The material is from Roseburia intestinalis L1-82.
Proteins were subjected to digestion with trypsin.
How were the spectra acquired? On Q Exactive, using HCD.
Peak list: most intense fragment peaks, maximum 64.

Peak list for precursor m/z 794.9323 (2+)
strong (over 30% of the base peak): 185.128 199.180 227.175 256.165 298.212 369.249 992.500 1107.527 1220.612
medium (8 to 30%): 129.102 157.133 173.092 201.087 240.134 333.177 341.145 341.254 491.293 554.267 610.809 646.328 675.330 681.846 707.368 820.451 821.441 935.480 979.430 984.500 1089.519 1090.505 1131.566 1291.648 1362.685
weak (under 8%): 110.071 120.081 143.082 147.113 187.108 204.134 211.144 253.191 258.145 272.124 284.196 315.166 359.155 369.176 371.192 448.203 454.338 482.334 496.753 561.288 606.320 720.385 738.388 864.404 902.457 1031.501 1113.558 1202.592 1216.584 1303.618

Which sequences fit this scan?
ILAALDGDITDSTRK (prob. 0.99)

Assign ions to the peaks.
mz,ion
129.102,y(1)-18
143.082,internal-AA
147.113,y(1)
157.133,internal-LA-28
185.128,internal-LA
199.180,a(2)
227.175,b(2)
256.165,internal-LAA
298.212,b(3)
341.254,a(4)
369.249,b(4)
371.192,internal-AALD
454.338,a(5)
482.334,b(5)
491.293,y(4)
496.753,y(9)(2+)
554.267,y(10)(2+)
606.320,y(5)
610.809,y(11)(2+)
646.328,y(12)(2+)
681.846,y(13)(2+)
707.368,y(6)
738.388,y(14)(2+)
820.451,y(7)
935.480,y(8)
992.500,y(9)
1089.519,y(10)-18
1090.505,y(10)-17
1107.527,y(10)
1202.592,y(11)-18
1220.612,y(11)
1291.648,y(12)
1362.685,y(13)

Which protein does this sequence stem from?
Membrane-associated protease 1 (RIL182_02785, C7GEE9), residues 50 to 64.

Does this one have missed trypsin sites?
Total missed: 1 (after R14).

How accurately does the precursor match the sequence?
The m/z calculates to 794.9307, so the error is +2.0 ppm.

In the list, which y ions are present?
y1, y4, y5, y6, y7, y8, y9, y10, y11, y12, y13 and y14.